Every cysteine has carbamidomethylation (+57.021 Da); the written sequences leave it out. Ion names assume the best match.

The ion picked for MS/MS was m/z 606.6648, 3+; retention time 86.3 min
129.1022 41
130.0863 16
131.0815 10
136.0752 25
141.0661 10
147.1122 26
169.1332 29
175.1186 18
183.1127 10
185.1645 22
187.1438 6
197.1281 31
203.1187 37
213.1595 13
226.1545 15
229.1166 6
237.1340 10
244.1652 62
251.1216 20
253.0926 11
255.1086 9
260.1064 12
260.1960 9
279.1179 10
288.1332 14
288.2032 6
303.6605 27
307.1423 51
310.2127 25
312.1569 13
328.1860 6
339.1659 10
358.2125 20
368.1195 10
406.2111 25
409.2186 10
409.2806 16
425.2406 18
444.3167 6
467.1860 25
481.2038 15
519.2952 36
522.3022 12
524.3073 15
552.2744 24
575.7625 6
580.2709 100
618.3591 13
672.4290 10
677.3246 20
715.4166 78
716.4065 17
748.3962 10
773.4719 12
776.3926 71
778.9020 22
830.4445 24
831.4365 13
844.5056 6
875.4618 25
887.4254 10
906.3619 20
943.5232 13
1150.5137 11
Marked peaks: y1 (147.1122), y2 (307.1423), y3 (406.2111), y4 (519.2952), y5 (618.3591), y6 (715.4166), y6^2 (358.2125), y7 (830.4445), y8 (943.5232), b2 (237.1340), b4 (467.1860), b5 (580.2709), b6 (677.3246), b6^2 (339.1659), b7 (776.3926), b8 (875.4618), y1-18 (129.1022), y1-17 (130.0863), a5 (552.2744), a7 (748.3962), internal PV-28 (169.1332), internal VL-28 (185.1645), internal PV (197.1281), internal VL (213.1595), internal DL (229.1166), internal HD (253.0926), internal VC (260.1064), internal LPV (310.2127), internal DPV (312.1569), internal VLD (328.1860), internal HDD (368.1195), internal LPVV (409.2806), internal DLPV (425.2406), internal HDDL (481.2038), internal PVVLD (524.3073)
Peptide: VHDDLPVVLDPVLVCK
Probability: 0.99
Other contenders: n/a
Elemental formula: C82H136N20O24S
Intensity explained: 67%
Bond coverage: 13 of 15
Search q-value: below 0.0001
Protein match: pyridoxal kinase (IGS65_008065, A0AAX1K207)
Protein positions: 94-109
Species: Streptococcus mutans
Order taken from the database: V1-H2

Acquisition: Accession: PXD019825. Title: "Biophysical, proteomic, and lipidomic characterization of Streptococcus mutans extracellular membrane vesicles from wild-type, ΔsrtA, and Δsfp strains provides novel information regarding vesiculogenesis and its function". Source organism: Streptococcus mutans serotype C. Recorded for this sample: material: cytoplasmic membrane; medium: Terleckyj defined medium; genotype: wild type. enzyme=trypsin. Run on Q Exactive HF.